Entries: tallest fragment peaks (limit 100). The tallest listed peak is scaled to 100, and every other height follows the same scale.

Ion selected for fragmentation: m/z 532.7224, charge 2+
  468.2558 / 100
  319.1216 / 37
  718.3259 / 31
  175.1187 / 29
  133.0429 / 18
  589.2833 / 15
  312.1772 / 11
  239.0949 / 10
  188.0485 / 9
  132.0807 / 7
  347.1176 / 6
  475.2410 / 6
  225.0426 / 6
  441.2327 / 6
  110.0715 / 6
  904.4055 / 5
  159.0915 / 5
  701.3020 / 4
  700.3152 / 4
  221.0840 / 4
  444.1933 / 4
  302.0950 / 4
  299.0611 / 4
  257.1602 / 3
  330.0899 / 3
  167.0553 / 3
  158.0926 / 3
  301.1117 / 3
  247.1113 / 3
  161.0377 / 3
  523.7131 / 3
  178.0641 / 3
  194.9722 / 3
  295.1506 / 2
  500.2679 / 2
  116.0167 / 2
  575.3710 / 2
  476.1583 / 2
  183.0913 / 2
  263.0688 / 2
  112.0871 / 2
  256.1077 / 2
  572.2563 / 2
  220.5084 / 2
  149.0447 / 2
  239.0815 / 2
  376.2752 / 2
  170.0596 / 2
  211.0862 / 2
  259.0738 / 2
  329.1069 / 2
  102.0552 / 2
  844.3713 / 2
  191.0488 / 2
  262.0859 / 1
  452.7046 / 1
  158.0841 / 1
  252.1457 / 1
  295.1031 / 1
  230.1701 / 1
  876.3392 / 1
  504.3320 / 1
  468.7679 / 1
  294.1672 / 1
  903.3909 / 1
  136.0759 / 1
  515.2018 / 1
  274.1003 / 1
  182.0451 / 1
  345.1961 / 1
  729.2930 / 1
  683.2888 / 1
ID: C(cam)WENYHR (99%)
Mods: carbamidomethylation on C1
Elemental formula: C46H61N15O13S
Share of listed intensity explained: 47%
Backbone bonds with an ion: 6 of 6
From protein: Adenylyl-sulfate reductase subunit alpha (DQK91_00230, A0A6P1ZPA3)
Location: 594-600
Protein's organism: Oceanidesulfovibrio marinus
Peaks accounted for: 175.1187 y1, 312.1772 y2, 475.2410 y3, 589.2833 y4, 718.3259 y5, 904.4055 y6, 452.7046 y6++, 347.1176 b2, 476.1583 b3, 158.0926 y1-NH3, 294.1672 y2-H2O, 572.2563 y4-NH3, 700.3152 y5-H2O, 701.3020 y5-NH3, 444.1933 y6-NH3++, 329.1069 b2-H2O, 133.0429 a1, 319.1216 a2, 523.7131 precursor-H2O++, 102.0552 immonium E, 110.0715 immonium H, 112.0871 immonium R-NH3, 136.0759 immonium Y, 159.0915 immonium W

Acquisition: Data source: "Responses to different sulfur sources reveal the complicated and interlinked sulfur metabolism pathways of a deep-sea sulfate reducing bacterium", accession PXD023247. The origin of the sample is Oceanidesulfovibrio marinus. Sample details: run type: fraction series; strain: CS1; material: cells. The proteins were cleaved with trypsin. Precursors were fragmented using HCD; instrument: Q Exactive Plus.